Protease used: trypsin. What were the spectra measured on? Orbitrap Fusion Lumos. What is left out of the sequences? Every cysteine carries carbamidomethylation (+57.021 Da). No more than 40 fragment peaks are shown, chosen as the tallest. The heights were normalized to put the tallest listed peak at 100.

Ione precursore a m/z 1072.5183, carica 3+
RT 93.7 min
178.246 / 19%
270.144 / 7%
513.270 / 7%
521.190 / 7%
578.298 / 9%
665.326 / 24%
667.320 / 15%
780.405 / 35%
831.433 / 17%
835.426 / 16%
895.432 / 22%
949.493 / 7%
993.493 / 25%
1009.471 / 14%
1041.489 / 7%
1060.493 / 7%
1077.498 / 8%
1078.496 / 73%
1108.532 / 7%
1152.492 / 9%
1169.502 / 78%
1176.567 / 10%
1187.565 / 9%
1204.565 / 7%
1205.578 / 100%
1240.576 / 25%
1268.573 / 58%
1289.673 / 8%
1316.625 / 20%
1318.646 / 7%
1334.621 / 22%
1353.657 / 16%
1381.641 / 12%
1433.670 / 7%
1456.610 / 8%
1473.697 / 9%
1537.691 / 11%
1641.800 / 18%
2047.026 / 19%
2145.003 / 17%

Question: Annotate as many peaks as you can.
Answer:
| m/z | ion |
|---|---|
| 1205.578 | y12+ |
| 1169.502 | b9+ |
| 1268.573 | b10+ |
| 780.405 | b6+ |
| 993.493 | y10+ |
| 1240.576 | a10+ |
| 665.326 | y6+ |
| 1334.621 | y13+ |
| 895.432 | b7+ |
| 2047.026 | y20+ |
| 831.433 | b7-CH4SO+ |
| 1353.657 | a11+ |
| 835.426 | y8+ |
| 667.320 | b5+ |
| 1009.471 | b8+ |
| 1381.641 | b11+ |
| 1537.691 | b13-H2O+ |
| 1187.565 | y12-H2O+ |
| 578.298 | y5+ |
| 1204.565 | b10-CH4SO+ |
| 1108.532 | y11+ |

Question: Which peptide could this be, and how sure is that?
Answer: RYSM(+15.99)LIDNCVISSINVEPDGTGLSCSLAK - 99%

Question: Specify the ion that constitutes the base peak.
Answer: The signal at m/z 1205.578 corresponds to y12+, namely the last 12 residues (PDGTGLSCSLAK), charge 1+.